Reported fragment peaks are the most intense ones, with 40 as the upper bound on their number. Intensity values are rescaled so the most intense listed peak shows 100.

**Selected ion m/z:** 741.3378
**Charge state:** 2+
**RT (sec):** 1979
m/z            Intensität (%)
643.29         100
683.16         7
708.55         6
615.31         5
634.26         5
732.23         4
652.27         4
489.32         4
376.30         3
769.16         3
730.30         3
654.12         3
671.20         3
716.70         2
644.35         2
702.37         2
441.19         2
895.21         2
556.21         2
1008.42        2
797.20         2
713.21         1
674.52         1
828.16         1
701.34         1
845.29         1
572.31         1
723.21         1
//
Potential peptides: {"[TMT6plex]-AAS[Phospho]DDGS[Phospho]LK[TMT6plex]": "very high"}
Modifications: a TMT 6/10/11-plex tag on the N-terminus, phosphorylation on S3, phosphorylation on S7 and a TMT 6/10/11-plex tag on K9; Formula: C50[13C]8H100N12[15N]2O26P2; Precursor error: -0.5 ppm; Intensity explained: 20%; Bonds covered: 4 of 8; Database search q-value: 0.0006; Taxon: Homo sapiens; Precursor neutral mass: 1480.661 Da
Ion assignments: {"y(1)": 376.30, "b(3)-H3PO4": 441.19, "y(2)": 489.32, "b(4)-H3PO4": 556.21, "y(4)-H3PO4": 615.31, "b(4)": 654.12, "b(5)-H3PO4": 671.20, "y(5)-H3PO4": 730.30, "prec-H2O²⁺": 732.23, "b(5)": 769.16, "y(6)-H3PO4": 845.29, "b(7)-H3PO4": 895.21, "b(8)-H3PO4": 1008.42}

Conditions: Taxonomy: Homo sapiens. Sample conditions: strain: HEK293T; material: cells; extract: phosphopeptide enrichment (Fe-NTA); fraction: 1. The proteins had been digested by trypsin. Instrument and fragmentation method: Orbitrap Fusion Lumos, CID. Fragment m/z values are accurate only to about 0.5.